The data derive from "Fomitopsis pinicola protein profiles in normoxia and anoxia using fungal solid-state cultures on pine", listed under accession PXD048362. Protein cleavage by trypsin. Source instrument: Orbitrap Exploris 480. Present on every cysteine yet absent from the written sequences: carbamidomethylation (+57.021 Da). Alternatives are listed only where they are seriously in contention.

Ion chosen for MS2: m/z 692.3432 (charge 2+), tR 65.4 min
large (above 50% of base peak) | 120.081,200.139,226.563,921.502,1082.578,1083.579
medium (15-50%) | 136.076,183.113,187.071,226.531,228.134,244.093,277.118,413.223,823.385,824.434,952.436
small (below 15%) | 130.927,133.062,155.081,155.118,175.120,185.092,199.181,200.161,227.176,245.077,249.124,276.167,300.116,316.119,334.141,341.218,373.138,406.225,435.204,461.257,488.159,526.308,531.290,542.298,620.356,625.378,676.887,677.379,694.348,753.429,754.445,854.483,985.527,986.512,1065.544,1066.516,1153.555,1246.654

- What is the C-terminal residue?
  That is lysine (K).

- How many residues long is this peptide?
  Its length is 13 residues.

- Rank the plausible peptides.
  GEFEPFGTITSAK
Confidence in the match: 99%

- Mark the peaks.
  406.225 is y4 | 620.356 is y6 | 677.379 is y7 | 921.502 is y9 | 461.257 is y9++ | 187.071 is b2 | 334.141 is b3 | 200.139 is y2-H2O | 120.081 is immonium F
Probably co-isolated: NLIDQDEYPMTQVIHTR (3+), giving 175.120 is y1 | 228.134 is b2 | 276.167 is y2 | 341.218 is b3 | 413.223 is y3 | 526.308 is y4 | 625.378 is y5 | 854.483 is y7 | 985.527 is y8 | 1082.578 is y9